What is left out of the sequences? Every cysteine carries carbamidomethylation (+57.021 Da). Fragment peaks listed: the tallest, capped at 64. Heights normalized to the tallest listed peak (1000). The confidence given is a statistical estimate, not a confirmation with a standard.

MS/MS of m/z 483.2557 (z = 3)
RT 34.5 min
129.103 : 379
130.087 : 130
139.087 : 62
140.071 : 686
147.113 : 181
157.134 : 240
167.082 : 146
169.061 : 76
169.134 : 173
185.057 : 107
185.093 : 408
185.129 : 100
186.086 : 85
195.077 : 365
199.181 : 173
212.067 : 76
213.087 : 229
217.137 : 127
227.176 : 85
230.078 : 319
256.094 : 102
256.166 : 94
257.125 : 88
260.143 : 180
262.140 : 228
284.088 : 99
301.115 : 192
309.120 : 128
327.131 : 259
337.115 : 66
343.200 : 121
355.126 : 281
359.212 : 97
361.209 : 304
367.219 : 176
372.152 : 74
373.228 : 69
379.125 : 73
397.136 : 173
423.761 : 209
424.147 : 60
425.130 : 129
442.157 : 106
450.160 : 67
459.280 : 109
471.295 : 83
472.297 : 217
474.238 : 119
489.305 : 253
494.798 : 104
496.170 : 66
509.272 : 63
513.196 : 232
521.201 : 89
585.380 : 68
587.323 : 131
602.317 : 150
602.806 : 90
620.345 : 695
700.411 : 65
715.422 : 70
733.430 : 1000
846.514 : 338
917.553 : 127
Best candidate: ETDNAAIIMKVDK, 99%
PTMs: none
Organism: Homo sapiens
Precursor neutral mass: 1446.745 Da
Labelled peaks:
- y1-H2O, 129.103
- y1-NH3, 130.087
- y1, 147.113
- internal AI-CO, 157.134
- internal AI, 185.129
- internal NA, 186.086
- internal II-CO, 199.181
- b2-H2O, 213.087
- internal II, 227.176
- internal DN, 230.078
- internal AAI, 256.166
- internal NAA, 257.125
- internal MK, 260.143
- y2, 262.140
- internal DNA, 301.115
- y3-H2O, 343.200
- internal MKV, 359.212
- y3, 361.209
- y6++, 367.219
- internal DNAA, 372.152
- internal IMK, 373.228
- y7++, 423.761
- b4-H2O, 442.157
- y8++, 459.280
- y4-H2O, 471.295
- internal IMKV, 472.297
- internal MKVD, 474.238
- y4, 489.305
- y9++, 494.798
- b5-H2O, 513.196
- y5, 620.345
- y6-H2O, 715.422
- y6, 733.430
- y7, 846.514
- y8, 917.553

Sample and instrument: Origin (species): Homo sapiens. Digestion was done with trypsin. Fragmentation by HCD.